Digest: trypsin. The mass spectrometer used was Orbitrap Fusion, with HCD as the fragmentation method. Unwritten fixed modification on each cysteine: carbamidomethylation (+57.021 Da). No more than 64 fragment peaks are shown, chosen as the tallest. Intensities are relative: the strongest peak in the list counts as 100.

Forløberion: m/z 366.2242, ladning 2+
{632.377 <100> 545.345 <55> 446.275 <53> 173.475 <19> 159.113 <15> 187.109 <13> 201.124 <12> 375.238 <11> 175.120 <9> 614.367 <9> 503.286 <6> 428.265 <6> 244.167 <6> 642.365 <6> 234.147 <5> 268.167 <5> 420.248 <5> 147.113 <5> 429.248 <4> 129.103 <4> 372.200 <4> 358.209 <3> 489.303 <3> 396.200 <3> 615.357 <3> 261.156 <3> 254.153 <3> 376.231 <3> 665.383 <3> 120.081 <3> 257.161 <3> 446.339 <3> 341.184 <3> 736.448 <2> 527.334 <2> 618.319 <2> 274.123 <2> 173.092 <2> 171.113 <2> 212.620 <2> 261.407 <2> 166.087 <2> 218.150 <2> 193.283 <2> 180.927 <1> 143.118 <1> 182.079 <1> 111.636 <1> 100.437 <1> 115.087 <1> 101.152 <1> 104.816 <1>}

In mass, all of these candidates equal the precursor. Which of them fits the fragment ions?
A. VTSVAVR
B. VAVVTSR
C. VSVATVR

The answer is C. Matched fragment ions of the b and y series: 3 for A, 3 for B and 6 for C.

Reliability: very high, 99%
Marked peaks: y1 = 175.120 | y3 = 375.238 | y4 = 446.275 | y5 = 545.345 | y6 = 632.377 | b2 = 187.109 | y2-NH3 = 257.161 | y3-NH3 = 358.209 | y4-H2O = 428.265 | y4-NH3 = 429.248 | y5-H2O = 527.334 | y6-H2O = 614.367 | y6-NH3 = 615.357 | b3-H2O = 268.167 | a2 = 159.113 | int VA-CO = 143.118 | int VA = 171.113 | int AT = 173.092 | int TV = 201.124